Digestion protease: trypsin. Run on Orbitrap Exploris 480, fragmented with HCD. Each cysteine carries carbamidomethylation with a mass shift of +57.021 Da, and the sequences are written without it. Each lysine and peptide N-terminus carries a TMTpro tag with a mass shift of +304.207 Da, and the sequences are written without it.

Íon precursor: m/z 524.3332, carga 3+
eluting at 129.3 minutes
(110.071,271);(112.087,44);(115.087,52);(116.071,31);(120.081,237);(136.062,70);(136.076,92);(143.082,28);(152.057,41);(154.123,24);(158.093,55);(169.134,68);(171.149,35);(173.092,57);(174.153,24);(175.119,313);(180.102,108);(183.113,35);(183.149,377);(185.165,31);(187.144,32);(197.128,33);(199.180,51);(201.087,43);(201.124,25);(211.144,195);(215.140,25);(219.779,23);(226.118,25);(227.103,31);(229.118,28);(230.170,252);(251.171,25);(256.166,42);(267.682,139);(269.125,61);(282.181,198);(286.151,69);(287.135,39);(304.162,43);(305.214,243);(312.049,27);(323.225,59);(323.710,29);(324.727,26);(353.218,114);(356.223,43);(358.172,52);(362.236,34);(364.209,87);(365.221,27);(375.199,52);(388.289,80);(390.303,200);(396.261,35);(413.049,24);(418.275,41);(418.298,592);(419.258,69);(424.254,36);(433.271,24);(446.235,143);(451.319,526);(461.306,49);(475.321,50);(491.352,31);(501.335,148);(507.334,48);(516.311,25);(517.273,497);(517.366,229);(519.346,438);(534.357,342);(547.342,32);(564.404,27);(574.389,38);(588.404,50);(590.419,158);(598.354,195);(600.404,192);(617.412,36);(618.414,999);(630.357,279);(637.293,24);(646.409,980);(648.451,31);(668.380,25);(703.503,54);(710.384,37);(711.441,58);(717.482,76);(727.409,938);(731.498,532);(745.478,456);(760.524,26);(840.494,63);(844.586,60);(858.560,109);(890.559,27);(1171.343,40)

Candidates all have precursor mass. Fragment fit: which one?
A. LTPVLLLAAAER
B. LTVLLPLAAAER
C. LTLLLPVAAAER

It's B: LTVLLPLAAAER. Matched b and y ion counts: 8 for A, 14 for B and 7 for C.

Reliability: almost certain
Annotation: 112.087 = immonium R-NH3 | 115.087 = int. AA-CO | 143.082 = int. AA | 158.093 = y1-NH3 | 173.092 = int. AE-CO | 175.119 = y1 | 183.113 = int. TV-H2O | 183.149 = int. LP-CO | 201.087 = int. AE | 201.124 = int. TV | 211.144 = int. LP | 256.166 = int. LAA | 282.181 = int. PLA | 286.151 = y2-H2O | 287.135 = y2-NH3 | 304.162 = y2 | 305.214 = cleaved tag | 353.218 = int. PLAA | 358.172 = y3-NH3 | 364.209 = y7++ | 375.199 = y3 | 390.303 = a1 | 418.298 = b1 | 424.254 = int. PLAAA | 446.235 = y4 | 491.352 = a2 | 501.335 = b2-H2O | 517.273 = y5 | 519.346 = b2 | 590.419 = a3 | 600.404 = b3-H2O | 618.414 = b3 | 630.357 = y6 | 703.503 = a4 | 710.384 = y7-NH3 | 727.409 = y7 | 731.498 = b4 | 840.494 = y8 | 844.586 = b5
Looks chimeric with: IVEVLLM[Oxidation]K, 3+, precursor 523.67. Ions: 451.319 = y1 | 517.366 = b2 | 598.354 = y2 | 646.409 = b3 | 711.441 = y3 | 745.478 = b4 | 858.560 = b5